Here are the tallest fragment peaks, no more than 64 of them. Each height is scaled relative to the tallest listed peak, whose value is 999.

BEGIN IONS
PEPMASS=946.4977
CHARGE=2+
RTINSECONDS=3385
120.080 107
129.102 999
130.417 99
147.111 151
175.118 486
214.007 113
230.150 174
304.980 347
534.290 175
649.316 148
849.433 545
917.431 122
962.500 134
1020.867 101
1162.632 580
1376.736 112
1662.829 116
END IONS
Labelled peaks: y1-H2O (129.102), y1 (147.111), b2 (230.150), y6 (534.290), y7 (649.316), y9 (849.433), y10 (962.500), y12 (1162.632), y17 (1662.829)
Proposed peptides: {"TKGDNTISLISIDSGSGVK": "strong, 90%"}
Elemental formula: C79H138N22O31 | Monoisotopic mass: 1890.9898 Da | Intensity explained: 67% | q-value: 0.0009 | Source protein: Hydroxylysine kinase (Hykk, Q5U5V2) | Neutral mass: 1890.981 Da | Stretches of unproven order: T1-K2, G3-I7, S8-L9, S11-I12, S14-V18

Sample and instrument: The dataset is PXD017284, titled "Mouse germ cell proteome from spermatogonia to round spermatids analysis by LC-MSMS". Biological source: Mus musculus. Conditions of this sample: material: male germ cells; fraction: fraction 3. The enzyme used for digestion was trypsin. Note that the data were acquired on Q Exactive HF with HCD fragmentation.